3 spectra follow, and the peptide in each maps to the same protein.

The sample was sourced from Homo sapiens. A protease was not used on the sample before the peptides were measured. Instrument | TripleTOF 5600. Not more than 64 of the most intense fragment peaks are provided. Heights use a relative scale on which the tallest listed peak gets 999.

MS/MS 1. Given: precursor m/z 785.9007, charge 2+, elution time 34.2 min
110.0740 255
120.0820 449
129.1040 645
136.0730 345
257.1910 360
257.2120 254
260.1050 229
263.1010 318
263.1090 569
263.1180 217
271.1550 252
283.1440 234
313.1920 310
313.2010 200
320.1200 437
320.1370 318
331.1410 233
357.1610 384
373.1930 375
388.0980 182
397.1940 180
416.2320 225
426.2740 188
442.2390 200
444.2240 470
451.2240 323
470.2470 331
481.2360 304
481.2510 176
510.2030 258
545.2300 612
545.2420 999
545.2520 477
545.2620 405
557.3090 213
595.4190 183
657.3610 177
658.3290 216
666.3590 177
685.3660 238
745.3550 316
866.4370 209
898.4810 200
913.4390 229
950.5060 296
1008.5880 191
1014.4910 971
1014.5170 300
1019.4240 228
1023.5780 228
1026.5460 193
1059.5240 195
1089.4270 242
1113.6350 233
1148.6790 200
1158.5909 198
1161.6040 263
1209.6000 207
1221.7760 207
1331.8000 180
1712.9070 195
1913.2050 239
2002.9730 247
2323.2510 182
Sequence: LMQALPMGALPQGPM(+15.99)
ID confidence: almost certain, 99%
Assigned peaks:
545.2420  y5
1014.4910  y10
263.1090  y2
444.2240  b4
320.1200  y3
357.1610  PMGA internal
373.1930  b3
470.2470  PMGAL internal
313.1920  QAL internal
481.2360  y5-CH4SO
283.1440  PQG internal
331.1410  MQA internal
913.4390  b9
260.1050  MGA internal
416.2320  a4
658.3290  y6
557.3090  b5
1026.5460  b10

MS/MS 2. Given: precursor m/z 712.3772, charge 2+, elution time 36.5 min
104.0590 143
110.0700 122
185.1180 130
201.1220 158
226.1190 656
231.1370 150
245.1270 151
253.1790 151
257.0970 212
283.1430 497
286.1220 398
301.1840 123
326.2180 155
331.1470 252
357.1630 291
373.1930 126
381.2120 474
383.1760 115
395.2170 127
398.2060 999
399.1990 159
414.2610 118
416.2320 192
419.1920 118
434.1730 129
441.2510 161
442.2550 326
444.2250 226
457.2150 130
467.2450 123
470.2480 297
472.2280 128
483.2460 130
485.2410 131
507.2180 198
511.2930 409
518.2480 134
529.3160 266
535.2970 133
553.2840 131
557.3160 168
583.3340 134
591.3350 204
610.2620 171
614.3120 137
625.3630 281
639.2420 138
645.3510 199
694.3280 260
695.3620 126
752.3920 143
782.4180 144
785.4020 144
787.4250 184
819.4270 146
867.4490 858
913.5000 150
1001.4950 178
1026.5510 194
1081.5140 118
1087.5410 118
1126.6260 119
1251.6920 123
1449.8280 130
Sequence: LMQALPMGALPQGP
ID confidence: almost certain, 99%
Assigned peaks:
398.2060  y4
867.4490  y9
283.1430  y3-H2O
511.2930  y5
286.1220  PMG internal
470.2480  PMGAL internal
357.1630  PMGA internal
529.3160  a5
331.1470  MQA internal
444.2250  b4
1026.5510  b10
416.2320  a4
557.3160  b5
245.1270  b2
785.4020  b7
373.1930  b3
1251.6920  b12

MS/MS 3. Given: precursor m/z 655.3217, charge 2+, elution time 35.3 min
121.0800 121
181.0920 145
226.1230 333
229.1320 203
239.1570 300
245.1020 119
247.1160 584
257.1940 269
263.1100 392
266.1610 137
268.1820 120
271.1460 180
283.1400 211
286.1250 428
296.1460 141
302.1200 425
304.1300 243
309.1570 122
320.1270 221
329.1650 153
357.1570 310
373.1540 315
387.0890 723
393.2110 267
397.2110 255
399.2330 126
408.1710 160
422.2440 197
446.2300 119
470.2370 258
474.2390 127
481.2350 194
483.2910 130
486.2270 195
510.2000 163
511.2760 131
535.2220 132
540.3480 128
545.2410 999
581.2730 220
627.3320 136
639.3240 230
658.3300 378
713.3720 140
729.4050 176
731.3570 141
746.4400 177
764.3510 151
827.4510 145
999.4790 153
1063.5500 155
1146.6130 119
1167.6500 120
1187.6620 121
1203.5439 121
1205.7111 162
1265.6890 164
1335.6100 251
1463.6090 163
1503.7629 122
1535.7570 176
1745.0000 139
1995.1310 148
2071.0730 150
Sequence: (-17.03)-QALPMGALPQGPM(+15.99)
ID confidence: almost certain, 99%
Assigned peaks:
545.2410  y5
302.1200  y3-H2O
263.1100  y2
658.3300  y6
393.2110  b4
320.1270  y3
581.2730  b6
481.2350  y5-CH4SO
1063.5500  y11-CH4SO

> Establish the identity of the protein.
HLA class II histocompatibility antigen gamma chain (CD74, P04233).

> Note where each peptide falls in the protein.
LMQALPMGALPQGP (114-127), LMQALPMGALPQGPM (114-128), QALPMGALPQGPM (116-128).

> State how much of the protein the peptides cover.
5%, that is 15 of 296 residues.